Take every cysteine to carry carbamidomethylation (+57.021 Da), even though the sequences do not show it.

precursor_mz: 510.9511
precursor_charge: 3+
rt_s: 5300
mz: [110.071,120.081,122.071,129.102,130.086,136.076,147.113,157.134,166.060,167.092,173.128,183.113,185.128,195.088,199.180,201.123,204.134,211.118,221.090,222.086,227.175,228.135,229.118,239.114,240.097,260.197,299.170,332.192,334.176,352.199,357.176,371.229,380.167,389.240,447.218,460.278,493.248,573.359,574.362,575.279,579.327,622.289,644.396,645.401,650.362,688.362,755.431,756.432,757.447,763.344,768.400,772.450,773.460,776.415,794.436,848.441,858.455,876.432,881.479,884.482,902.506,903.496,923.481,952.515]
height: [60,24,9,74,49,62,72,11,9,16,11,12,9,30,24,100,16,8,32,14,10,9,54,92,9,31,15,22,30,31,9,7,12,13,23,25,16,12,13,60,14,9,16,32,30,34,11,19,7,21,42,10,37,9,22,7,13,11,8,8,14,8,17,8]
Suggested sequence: THILNAIGNHALEK (95%)
PTMs: none
Elemental formula: C67H111N21O20
Bonds covered: 9 of 13
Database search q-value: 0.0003
Protein match: Chromosomal replication initiator protein DnaA (dnaA, O26057)
Protein positions: 157-170
Taxon: Helicobacter pylori
Neutral mass: 1529.831 Da
Stretches of unproven order: T1-H2, L4-N5, G8-N9, L12-E13
Marked peaks:
y1 +K	147.113
y3 +LE	389.240
y4 +A	460.278
y5(2+) +H	299.170
y7 +GN	768.400
y8 +I	881.479
y9 +A	952.515
b2 +TH	239.114
b3 +I	352.199
b5 +LN	579.327
b6 +A	650.362
y1-H2O	129.102
y1-NH3	130.086
y3-H2O	371.229
a2	211.118
int GNHA	380.167
imm H	110.071

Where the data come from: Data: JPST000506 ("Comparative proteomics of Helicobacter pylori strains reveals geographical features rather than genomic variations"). Recorded for this sample: organism: Helicobacter pylori. Proteins were subjected to digestion with trypsin.